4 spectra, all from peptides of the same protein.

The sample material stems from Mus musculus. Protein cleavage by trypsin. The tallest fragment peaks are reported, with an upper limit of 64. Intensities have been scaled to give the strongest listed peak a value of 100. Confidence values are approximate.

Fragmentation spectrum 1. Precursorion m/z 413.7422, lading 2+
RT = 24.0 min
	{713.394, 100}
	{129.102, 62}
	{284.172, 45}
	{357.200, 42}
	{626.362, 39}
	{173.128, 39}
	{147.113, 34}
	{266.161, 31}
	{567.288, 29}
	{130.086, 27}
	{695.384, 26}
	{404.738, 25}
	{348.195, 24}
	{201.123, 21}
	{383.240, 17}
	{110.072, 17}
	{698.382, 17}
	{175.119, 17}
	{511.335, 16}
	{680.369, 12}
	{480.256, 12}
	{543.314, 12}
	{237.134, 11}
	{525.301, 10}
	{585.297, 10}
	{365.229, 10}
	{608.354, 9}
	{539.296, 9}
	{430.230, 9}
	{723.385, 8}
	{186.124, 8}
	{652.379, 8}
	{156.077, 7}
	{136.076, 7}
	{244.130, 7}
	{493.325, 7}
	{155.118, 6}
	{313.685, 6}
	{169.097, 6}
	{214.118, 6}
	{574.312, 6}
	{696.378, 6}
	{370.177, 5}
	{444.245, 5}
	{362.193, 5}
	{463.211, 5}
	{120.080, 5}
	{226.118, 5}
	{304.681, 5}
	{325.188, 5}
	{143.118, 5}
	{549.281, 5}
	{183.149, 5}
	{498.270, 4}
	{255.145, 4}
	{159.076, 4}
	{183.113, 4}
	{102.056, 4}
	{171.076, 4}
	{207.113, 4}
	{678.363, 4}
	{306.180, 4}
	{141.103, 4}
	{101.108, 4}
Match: LSDKVHK
Conf.: very high, 99%
Identified fragments: y(1) (147.113); y(2) (284.172); y(3) (383.240); y(4) (511.335); y(5) (626.362); y(5)^2+ (313.685); y(6) (713.394); y(6)^2+ (357.200); b(2) (201.123); b(4) (444.245); b(5) (543.314); b(6) (680.369); y(1)-H2O (129.102); y(1)-NH3 (130.086); y(2)-H2O (266.161); y(3)-H2O (365.229); y(4)-H2O (493.325); y(5)-H2O (608.354); y(5)-H2O^2+ (304.681); y(6)-H2O (695.384); y(6)-H2O^2+ (348.195); b(2)-H2O (183.113); b(5)-H2O (525.301); a(2) (173.128); a(6) (652.379); parent-H2O^2+ (404.738); internal VH (237.134); internal DK (244.130); internal SDKV (430.230); internal DKVH (480.256); Imm-K (101.108); Imm-H (110.072)

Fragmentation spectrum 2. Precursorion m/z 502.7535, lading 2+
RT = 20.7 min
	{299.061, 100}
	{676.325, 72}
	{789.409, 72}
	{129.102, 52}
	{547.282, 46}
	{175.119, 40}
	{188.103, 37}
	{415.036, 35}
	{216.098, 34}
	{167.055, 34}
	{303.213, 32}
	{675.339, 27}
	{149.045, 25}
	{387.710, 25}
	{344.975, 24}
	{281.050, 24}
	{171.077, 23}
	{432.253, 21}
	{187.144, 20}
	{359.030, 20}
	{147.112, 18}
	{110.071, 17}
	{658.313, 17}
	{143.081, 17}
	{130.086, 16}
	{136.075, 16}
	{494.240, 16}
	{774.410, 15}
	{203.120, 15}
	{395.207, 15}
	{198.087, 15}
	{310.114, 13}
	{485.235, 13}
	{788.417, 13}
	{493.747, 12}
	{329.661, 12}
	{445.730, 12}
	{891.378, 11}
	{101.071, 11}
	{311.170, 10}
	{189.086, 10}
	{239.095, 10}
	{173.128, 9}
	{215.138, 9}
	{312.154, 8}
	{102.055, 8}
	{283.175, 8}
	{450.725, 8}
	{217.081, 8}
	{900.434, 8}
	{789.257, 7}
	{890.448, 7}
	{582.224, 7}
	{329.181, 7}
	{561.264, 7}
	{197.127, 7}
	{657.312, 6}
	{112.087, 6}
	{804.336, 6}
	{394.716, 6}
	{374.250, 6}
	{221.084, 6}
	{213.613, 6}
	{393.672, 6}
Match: NTLQ[Deamidated]DEKR
Conf.: very high, 99%
Identified fragments: y(1) (175.119); y(2) (303.213); y(3) (432.253); y(4) (547.282); y(5) (676.325); y(6) (789.409); y(6)^2+ (395.207); y(7) (890.448); y(7)^2+ (445.730); b(2) (216.098); b(3) (329.181); y(5)-H2O (658.313); y(5)-H2O^2+ (329.661); b(2)-H2O (198.087); b(3)-H2O (311.170); b(3)-NH3 (312.154); a(2) (188.103); parent-H2O^2+ (493.747); parent-NH3^2+ (494.240); Imm-E (102.055); Imm-R-NH3 (112.087)

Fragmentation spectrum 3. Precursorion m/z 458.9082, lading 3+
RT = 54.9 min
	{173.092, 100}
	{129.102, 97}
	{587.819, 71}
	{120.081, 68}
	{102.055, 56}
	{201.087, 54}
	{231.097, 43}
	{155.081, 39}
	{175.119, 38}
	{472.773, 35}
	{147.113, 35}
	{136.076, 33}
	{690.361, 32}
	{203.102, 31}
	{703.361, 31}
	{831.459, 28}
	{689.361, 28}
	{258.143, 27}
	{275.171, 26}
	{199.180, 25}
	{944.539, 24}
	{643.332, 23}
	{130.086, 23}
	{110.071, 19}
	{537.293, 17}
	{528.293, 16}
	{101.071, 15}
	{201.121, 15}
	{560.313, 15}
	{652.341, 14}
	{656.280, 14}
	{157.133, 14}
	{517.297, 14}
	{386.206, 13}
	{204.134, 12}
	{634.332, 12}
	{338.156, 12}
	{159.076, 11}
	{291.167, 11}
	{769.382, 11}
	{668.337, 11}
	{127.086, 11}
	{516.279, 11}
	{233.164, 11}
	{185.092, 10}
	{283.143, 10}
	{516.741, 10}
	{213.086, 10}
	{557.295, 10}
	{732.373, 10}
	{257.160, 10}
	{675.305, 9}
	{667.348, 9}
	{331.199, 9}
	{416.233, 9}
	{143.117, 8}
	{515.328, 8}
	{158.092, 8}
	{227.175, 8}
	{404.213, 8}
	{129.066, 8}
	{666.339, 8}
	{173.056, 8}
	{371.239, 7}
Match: AETELKE[Carbamidomethyl]LEQK
Conf.: high, 90%
Identified fragments: y(1) (147.113); y(2) (275.171); y(3) (404.213); y(4) (517.297); y(5) (703.361); y(6) (831.459); y(6)^2+ (416.233); y(7) (944.539); y(7)^2+ (472.773); y(8)^2+ (537.293); y(9)^2+ (587.819); y(10)^2+ (652.341); b(2) (201.087); y(1)-H2O (129.102); y(1)-NH3 (130.086); y(2)-H2O (257.160); y(2)-NH3 (258.143); y(3)-H2O (386.206); y(8)-H2O^2+ (528.293); y(10)-H2O^2+ (643.332); a(2) (173.092); internal ELKE[Carbamidomethyl] (557.295); Imm-Q (101.071); Imm-E (102.055)

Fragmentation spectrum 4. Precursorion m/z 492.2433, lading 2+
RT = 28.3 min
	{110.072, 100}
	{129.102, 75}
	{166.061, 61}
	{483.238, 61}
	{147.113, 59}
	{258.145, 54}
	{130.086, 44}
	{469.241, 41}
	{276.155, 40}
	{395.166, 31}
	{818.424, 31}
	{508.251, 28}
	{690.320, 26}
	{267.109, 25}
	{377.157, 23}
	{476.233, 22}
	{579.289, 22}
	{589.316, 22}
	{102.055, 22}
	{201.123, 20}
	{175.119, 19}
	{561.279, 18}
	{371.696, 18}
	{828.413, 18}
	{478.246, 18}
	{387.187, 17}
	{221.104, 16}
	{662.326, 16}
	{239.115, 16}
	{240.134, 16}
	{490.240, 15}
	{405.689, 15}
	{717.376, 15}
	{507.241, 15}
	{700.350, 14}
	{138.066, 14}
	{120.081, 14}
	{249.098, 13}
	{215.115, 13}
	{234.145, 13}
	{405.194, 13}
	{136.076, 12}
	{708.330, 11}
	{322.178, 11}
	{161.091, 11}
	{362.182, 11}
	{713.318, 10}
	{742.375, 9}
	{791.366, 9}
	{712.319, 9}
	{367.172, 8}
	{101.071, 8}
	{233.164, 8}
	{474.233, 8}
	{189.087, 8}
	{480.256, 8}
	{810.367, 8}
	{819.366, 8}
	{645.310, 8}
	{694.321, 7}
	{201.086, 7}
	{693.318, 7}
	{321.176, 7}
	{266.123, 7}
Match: [Formyl]-HTQLAEEK
Conf.: high, 90%
Identified fragments: y(1) (147.113); y(2) (276.155); y(3) (405.194); y(4) (476.233); y(5) (589.316); y(6) (717.376); y(7) (818.424); b(1) (166.061); b(2) (267.109); b(3) (395.166); b(4) (508.251); b(5) (579.289); b(6) (708.330); y(1)-H2O (129.102); y(1)-NH3 (130.086); y(2)-H2O (258.145); y(3)-H2O (387.187); y(6)-NH3 (700.350); b(2)-H2O (249.098); b(3)-H2O (377.157); b(4)-H2O (490.240); b(5)-H2O (561.279); b(6)-H2O (690.320); b(7)-H2O (819.366); a(1) (138.066); a(2) (239.115); a(3) (367.172); a(4) (480.256); parent-H2O^2+ (483.238); internal AE (201.086); Imm-Q (101.071); Imm-E (102.055); Imm-H (110.072)

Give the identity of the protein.
Myosin-11 (Myh11, O08638).